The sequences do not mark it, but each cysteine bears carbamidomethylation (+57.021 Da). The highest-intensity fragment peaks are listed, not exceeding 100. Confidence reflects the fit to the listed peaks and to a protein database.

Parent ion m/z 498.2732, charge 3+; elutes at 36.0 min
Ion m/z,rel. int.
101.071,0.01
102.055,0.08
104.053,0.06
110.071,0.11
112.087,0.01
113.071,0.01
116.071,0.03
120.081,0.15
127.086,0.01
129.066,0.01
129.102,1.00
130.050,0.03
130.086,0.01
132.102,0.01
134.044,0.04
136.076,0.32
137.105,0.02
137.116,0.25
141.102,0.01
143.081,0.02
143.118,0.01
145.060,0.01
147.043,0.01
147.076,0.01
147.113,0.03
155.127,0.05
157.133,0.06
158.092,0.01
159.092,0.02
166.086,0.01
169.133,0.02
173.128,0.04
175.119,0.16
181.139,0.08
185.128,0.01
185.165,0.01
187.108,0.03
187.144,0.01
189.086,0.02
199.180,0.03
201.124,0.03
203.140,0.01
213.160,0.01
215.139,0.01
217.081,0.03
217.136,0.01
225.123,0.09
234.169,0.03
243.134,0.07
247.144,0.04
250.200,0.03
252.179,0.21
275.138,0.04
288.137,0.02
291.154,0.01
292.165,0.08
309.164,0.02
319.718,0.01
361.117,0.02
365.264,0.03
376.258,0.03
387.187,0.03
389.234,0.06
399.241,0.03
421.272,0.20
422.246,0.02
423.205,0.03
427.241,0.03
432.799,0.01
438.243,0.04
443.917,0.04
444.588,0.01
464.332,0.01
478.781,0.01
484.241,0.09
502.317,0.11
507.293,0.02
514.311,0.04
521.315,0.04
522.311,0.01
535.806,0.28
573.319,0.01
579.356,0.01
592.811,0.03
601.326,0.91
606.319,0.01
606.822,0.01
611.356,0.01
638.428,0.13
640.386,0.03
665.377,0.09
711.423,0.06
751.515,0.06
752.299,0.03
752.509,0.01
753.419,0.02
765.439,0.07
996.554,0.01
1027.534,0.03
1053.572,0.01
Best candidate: YKMGGDIANRVLR
Posterior probability: 0.99
Monoisotopic mass: 1491.7980 Da
Matched intensity: 38%
Bond coverage: 7 of 12
Protein: Proliferation-associated protein 2G4 (PA2G4, Q9UQ80)
Protein positions: 21-33
Observed mass: 1491.798 Da
Stretches of unproven order: I7-L12
Peak annotations:
601.326 y11^2+
136.076 immonium Y
535.806 y10^2+
421.272 y7^2+
175.119 y1
665.377 y12^2+
292.165 b2
104.053 immonium M
711.423 y6-17
443.917 y12^3+
275.138 b2-17
423.205 b3
640.386 y5-17
592.811 y11-17^2+
361.117 internal-MGGD
507.293 y9^2+
1053.572 y10-17
996.554 y9-17
478.781 y8^2+
158.092 y1-17
112.087 immonium R-17

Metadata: Organism(s): Homo sapiens. Proteolytic enzyme: trypsin. MS2 fragmentation method: HCD.